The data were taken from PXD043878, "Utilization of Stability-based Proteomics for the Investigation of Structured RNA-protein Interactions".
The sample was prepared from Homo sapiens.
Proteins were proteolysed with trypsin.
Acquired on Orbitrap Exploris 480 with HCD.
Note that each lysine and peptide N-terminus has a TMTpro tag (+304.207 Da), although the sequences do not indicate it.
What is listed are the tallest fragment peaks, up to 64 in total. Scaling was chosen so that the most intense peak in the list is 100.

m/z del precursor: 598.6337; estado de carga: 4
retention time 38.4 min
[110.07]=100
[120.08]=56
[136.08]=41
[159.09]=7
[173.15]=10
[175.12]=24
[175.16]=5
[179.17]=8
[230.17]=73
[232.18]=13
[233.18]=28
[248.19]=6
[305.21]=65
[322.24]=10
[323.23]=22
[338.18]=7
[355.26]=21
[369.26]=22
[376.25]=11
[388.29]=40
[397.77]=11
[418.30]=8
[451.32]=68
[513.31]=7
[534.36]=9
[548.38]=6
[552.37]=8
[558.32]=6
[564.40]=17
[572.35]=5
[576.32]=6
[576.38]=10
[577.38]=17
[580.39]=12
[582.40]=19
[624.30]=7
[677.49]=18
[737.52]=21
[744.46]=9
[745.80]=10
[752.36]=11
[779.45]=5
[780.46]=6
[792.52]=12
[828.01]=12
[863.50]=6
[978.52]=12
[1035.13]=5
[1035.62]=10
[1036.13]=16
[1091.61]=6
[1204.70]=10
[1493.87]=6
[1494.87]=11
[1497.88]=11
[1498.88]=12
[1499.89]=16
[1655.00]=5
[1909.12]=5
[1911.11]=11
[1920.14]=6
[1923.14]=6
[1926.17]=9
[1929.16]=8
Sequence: KPMTTKDLLK 99%
PTMs: only the fixed ones
Formula: C84[13C]28H195N17[15N]8O27S
Share of listed intensity explained: 23%
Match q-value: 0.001
Protein: General transcription factor IIF subunit 1 (GTF2F1, P35269)
Residues: 466-475
Fragment matches: 305.21 [cleaved tag], 369.26 [b1++], 451.32 [y1], 564.40 [y2], 572.35 [b7+++], 677.49 [y3], 737.52 [b1], 792.52 [y4], 828.01 [y9++], 1655.00 [y9]